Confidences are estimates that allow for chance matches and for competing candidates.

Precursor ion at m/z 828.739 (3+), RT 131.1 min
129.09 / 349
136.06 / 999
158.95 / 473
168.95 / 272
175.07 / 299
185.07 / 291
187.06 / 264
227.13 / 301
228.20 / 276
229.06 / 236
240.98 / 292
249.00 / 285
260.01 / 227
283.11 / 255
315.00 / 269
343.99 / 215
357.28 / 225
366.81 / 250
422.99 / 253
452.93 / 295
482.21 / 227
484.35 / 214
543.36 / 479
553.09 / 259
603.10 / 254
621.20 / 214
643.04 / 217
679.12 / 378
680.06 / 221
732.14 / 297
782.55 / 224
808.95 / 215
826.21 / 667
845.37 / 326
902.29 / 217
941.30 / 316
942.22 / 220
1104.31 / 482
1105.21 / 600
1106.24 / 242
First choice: RFQAQTLGTTYIYDFPEMFR (0.90)
PTMs: none
Chemical formula: C115H166N28O32S
Calculated monoisotopic mass: 2483.1944 Da
Explained intensity: 51%
Bond coverage: 9 of 19
Neutral mass: 2483.195 Da
Fragment matches: a1 = 129.09, Imm-Y = 136.06, y1 = 175.07, y3^2+ = 227.13, b6^2+ = 366.81, b7^2+ = 422.99, y3 = 452.93, b10^2+ or y8^2+ = 553.09, a5 = 603.10, y5 = 679.12, y5 M+1 = 680.06, b6 = 732.14, y6 = 826.21, b7 = 845.37, b8 = 902.29, y7 = 941.30, y7 M+1 = 942.22, y8 = 1104.31

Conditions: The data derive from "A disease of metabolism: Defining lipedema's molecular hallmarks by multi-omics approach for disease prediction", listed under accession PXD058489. Source organism: Homo sapiens. The sample: run type: fraction series; material: subcutaneous adipose tissue; fraction: gel slice 1. Protease used: trypsin. The spectra were recorded on Orbitrap Fusion Lumos. The fragment scans are low resolution (about ±0.5 m/z).